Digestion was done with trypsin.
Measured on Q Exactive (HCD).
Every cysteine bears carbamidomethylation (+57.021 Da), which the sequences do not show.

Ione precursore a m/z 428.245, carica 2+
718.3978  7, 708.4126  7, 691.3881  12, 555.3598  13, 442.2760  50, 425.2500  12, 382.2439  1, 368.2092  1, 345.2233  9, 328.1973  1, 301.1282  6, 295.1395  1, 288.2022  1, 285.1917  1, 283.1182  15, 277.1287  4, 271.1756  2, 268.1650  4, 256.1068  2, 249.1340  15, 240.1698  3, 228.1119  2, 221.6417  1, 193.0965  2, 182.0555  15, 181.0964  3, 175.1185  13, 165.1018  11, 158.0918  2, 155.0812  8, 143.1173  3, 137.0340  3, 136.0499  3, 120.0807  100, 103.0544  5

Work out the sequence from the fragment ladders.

The precursor is at m/z 428.245, its charge is 2+, and its neutral mass is 854.475 Da.

The y ladder begins at 19.018 (water plus a proton) and is read from the C-terminus:
y1 175.1185: +156.1007 = R
y2 288.2022: +113.0837 = L/I
y3 345.2233: +57.0211 = G
y4 442.2760: +97.0527 = P
y5 555.3598: +113.0838 = L/I
y6 708.4126: +153.0528 = H(+15.99)
MH+ exceeds the last y ion by 147.07, corresponding to F

The peptide FH(ox)LPGIR is the match, with a theoretical mass of 854.476 Da. The ladders do not distinguish L from I.

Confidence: 90%
Ions assigned: 175.1185 is y1 | 288.2022 is y2 | 345.2233 is y3 | 442.2760 is y4 | 221.6417 is y4^2+ | 555.3598 is y5 | 708.4126 is y6 | 301.1282 is b2 | 158.0918 is y1-NH3 | 271.1756 is y2-NH3 | 328.1973 is y3-NH3 | 425.2500 is y4-NH3 | 691.3881 is y6-NH3 | 283.1182 is b2-H2O | 155.0812 is int(PG) | 268.1650 is int(LPG) | 120.0807 is imm. F